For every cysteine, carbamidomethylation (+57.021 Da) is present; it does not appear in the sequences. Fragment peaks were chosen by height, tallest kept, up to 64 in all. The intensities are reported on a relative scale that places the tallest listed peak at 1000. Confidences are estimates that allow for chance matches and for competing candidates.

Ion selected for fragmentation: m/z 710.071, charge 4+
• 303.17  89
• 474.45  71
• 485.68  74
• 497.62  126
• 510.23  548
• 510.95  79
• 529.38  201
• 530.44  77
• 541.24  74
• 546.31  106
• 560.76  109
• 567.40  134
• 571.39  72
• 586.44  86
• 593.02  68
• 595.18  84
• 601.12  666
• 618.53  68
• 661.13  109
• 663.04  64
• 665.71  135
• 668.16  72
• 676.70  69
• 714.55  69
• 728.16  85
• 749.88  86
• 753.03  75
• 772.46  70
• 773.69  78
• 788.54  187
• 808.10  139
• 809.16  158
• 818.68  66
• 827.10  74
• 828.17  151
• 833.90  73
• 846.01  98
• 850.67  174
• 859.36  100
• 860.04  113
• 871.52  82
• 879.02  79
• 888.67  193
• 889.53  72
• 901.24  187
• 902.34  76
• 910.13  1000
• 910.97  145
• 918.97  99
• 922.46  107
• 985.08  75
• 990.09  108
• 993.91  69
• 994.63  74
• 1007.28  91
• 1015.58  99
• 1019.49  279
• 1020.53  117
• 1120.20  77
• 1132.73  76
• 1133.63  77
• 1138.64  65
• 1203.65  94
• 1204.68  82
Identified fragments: y2 (303.17), y4 (546.31), y7 (922.46), y8 (1019.49), y9^2 (560.76), b14^2 (809.16), b16^2 (910.13), b18^2 (1015.58), b22^3 (846.01), b23^3 (888.67), y10-18 (1203.65), b16-18^3 (601.12), y8^2 or b4-17 (510.23), b15^2 or y14-18^2 (859.36), y8 13C (1020.53), y10-18 13C (1204.68)
Possible identities:
1. CTHKGRPGPQ(-nh3)PWCATTPNFDQDQR (prob. 30%)
Measured neutral mass: 2836.255 Da

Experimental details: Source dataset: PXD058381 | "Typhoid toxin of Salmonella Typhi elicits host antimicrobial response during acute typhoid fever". Sample organism: Homo sapiens. Experimental condition: material: blood plasma, immunodepleted of 14 abundant proteins. Digest: trypsin. Measured on LTQ Orbitrap Elite (CID). Low-resolution MS/MS; allow 0.5 m/z on fragment masses.